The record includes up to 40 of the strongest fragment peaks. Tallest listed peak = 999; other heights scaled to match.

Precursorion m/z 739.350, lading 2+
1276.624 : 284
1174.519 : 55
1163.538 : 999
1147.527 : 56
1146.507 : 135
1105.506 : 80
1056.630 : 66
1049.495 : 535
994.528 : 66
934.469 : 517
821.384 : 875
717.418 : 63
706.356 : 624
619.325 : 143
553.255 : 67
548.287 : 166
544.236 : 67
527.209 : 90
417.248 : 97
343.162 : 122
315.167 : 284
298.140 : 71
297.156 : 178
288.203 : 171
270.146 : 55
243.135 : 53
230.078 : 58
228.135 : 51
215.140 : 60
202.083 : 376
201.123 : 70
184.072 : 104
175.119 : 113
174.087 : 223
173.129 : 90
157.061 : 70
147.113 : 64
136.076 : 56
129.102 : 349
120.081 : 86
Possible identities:
1) NSLNDLDSAMELR, high, 90%
Modifications: none | Formula: C59H100N18O24S | Monoisotopic mass: 1476.6879 Da | Bonds covered: 11 of 12 | Neutral mass: 1476.685 Da | Residues whose order the peaks leave open: N1-S2
Labelled peaks:
internal SL-28 173.129
a2 174.087
y1 175.119
b2-18 184.072
internal SL 201.123
b2 202.083
internal EL-28 215.140
internal LN 228.135
internal ND 230.078
internal EL 243.135
y2 288.203
b3-18 297.156
b3-17 298.140
b3 315.167
internal LND 343.162
y3 417.248
b5-17 527.209
b5 544.236
y4 548.287
y5 619.325
y6 706.356
y7 821.384
y8 934.469
y9 1049.495
y10-17 1146.507
y10 1163.538
y11 1276.624

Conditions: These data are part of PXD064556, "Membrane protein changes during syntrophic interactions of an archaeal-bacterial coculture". The study covers Nitratidesulfovibrio vulgaris str. Hildenborough and Methanococcus maripaludis S2. Cleavage enzyme: trypsin. Tandem mass spectra were obtained on Orbitrap Exploris 480 by means of HCD fragmentation.